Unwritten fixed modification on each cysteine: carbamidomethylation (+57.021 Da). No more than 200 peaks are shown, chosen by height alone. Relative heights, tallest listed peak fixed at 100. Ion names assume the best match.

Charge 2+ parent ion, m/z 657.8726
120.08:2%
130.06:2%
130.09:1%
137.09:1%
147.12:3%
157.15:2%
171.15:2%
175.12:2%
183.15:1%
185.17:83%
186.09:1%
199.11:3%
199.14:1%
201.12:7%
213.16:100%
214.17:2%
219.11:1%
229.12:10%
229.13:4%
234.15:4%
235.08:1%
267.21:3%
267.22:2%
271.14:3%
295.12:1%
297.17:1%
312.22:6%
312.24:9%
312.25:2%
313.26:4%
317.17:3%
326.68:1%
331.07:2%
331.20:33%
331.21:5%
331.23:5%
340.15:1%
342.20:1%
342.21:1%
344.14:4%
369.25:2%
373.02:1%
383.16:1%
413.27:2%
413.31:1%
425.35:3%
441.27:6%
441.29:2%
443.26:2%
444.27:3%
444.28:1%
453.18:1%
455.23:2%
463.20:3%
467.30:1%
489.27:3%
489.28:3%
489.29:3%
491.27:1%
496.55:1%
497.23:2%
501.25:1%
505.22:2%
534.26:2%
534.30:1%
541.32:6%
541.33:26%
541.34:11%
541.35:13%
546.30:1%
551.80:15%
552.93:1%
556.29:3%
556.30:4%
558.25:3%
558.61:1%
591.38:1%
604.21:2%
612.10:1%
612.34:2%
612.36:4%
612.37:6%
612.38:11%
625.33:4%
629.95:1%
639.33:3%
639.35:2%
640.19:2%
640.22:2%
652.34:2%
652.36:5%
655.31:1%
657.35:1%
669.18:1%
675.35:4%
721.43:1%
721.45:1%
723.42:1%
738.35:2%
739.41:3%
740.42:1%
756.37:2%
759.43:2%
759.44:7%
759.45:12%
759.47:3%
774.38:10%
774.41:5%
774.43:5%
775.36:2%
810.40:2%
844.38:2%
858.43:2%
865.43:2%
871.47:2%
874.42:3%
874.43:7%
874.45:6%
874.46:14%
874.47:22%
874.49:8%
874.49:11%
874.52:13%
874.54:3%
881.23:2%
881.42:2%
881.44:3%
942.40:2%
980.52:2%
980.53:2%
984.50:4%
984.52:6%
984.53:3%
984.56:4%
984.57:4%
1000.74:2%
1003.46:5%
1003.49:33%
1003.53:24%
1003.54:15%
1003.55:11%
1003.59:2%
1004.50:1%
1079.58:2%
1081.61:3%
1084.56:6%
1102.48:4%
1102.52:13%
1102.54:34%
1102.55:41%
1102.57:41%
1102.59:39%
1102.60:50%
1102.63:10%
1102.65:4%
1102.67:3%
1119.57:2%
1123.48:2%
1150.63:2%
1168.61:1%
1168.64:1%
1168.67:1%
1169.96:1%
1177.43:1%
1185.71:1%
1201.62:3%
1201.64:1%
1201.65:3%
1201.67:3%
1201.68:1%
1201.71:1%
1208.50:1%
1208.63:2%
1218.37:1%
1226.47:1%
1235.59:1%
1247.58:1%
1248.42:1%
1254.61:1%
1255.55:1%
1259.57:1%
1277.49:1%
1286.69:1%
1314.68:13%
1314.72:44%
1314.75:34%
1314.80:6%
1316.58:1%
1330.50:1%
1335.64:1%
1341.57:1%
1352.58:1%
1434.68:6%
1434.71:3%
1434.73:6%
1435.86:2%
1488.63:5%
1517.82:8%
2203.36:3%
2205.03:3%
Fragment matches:
234.15 → y2 +SK
331.20 → y3 +P
444.28 → y4 +L
541.33 → y5 +P
612.37 → y6 +A
759.44 → y7 +F
874.47 → y8 +D
1003.53 → y9 +E
1102.57 → y10 +V
551.80 → y10++
1201.65 → y11 +V
213.16 → b2 +LV
312.24 → b3 +V
441.27 → b4 +E
556.30 → b5 +D
774.41 → b7 +FA
871.47 → b8 +P
984.53 → b9 +L
1081.61 → b10 +P
1168.64 → b11 +S
130.09 → y1-NH3
1084.56 → y10-H2O
1150.63 → b11-H2O
185.17 → a2
120.08 → imm F
Top candidate: LVVEDFAPLPSK (almost certain, 99%)
Chemical formula: C62H99N13O18
Monoisotopic mass: 1313.7231 Da
Error: +5.7 ppm
Matched intensity: 33%
Bonds covered: 11 of 11

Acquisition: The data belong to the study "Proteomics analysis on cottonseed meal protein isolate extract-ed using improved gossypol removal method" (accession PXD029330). Taxonomy: Gossypium hirsutum. Sample details: material: cottonseed meal protein isolate; treatment: gossypol removal (phosphoric acid in ethanol). The digest was prepared with trypsin. The instrument in this experiment was TripleTOF 6600.